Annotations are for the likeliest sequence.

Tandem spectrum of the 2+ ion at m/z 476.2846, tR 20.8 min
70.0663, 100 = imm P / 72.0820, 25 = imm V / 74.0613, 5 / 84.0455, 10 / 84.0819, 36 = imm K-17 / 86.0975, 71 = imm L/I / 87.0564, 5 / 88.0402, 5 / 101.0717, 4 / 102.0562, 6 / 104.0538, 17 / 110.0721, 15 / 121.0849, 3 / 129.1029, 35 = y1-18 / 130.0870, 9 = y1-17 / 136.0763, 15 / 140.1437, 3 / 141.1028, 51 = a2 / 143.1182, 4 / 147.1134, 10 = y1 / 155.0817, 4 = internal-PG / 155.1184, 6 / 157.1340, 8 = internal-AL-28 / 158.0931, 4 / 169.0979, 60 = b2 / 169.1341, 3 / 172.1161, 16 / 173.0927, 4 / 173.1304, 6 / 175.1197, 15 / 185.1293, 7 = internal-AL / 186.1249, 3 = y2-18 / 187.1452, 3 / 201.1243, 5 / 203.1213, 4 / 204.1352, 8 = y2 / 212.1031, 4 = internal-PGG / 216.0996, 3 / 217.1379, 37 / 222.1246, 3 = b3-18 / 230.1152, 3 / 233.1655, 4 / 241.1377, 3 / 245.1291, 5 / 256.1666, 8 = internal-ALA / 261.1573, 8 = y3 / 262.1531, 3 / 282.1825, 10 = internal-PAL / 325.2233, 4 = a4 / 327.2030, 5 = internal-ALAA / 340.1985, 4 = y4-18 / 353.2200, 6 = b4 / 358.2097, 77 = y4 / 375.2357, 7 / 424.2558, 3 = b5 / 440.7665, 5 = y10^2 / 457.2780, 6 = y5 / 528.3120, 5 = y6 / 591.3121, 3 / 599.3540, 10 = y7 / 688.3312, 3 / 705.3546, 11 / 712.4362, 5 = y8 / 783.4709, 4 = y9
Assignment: APALAAVPGGK
Estimated probability: 0.99
Modified residues: none
Chemical formula: C43H74N12O12
Theoretical neutral mass: 950.5549 Da
Precursor error: -0.3 ppm
Intensity explained: 71%
Backbone bonds with an ion: 10 of 10
From protein: Heat shock protein 75 kDa, mitochondrial (TRAP1, Q12931)

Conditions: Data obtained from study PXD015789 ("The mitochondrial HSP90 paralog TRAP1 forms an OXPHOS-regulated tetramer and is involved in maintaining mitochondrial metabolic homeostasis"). Sample origin: Homo sapiens. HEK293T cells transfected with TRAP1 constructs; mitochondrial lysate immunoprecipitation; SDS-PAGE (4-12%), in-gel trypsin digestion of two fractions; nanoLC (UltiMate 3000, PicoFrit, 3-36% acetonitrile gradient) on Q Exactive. Sample details: strain: HEK293T; material: mitochondrial lysate pull-down; treatment: bait: TRAP1 E115A/R402A (low ATPase). Protease for the digest: trypsin. Fragment spectra were generated by HCD and measured on Q Exactive.